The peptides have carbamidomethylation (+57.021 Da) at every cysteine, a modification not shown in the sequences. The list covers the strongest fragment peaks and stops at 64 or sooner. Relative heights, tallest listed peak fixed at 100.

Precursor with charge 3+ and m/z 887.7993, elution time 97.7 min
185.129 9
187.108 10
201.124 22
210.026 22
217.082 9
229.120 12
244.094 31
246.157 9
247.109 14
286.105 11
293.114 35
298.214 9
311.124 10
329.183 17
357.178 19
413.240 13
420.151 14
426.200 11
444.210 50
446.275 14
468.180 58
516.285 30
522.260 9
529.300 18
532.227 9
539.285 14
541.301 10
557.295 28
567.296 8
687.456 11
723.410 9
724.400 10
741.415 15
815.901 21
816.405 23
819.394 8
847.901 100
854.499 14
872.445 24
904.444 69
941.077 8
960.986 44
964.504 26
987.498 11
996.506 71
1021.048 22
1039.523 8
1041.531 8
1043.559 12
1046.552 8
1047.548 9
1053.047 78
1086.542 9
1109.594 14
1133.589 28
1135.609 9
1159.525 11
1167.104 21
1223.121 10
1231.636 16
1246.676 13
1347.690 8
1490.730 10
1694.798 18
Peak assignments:
185.13	internal IA
201.12	b2
217.08	internal SE
229.12	internal DI
244.09	internal QD
246.16	y2
298.21	internal IIA
329.18	b3
357.18	internal LQD
413.24	internal DIIA
426.20	b4-H2O
444.21	b4
446.28	y4
529.30	a5
539.29	b5-H2O
557.30	b5
567.30	y10++
687.46	y6
723.41	b7-H2O
741.42	b7
815.90	y15-CH4SO++
816.41	y15-CH4SO++ iso1
819.39	y14++
847.90	y15++
854.50	b8
872.45	y16-CH4SO++
904.44	y16++
960.99	y17++
964.50	y18-CH4SO++
987.50	y18-H2O++
996.51	y18++
1021.05	y19-CH4SO++
1046.55	y9
1047.55	y9 iso1
1053.05	y19++
1109.59	y20++
1133.59	y10
1167.10	y21++
1246.68	y11
1490.73	y13
1694.80	y15
Possible sequences:
- SLQDIIAILGM[Oxidation]DELSEDDKLTVAR, 99%
PTMs: oxidation on M11
Chemical formula: C113H193N29O42S
Calculated mass: 2660.3579 Da
Precursor error: +6.8 ppm
Matched intensity: 74%
Precursor neutral mass: 2660.376 Da
Order not fixed by the main ion series: S1-L2, D12-E13, E16-D18, K19-L20, T21-V22, A23-R24

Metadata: The digesting enzyme was trypsin. These are HCD spectra acquired on Q Exactive.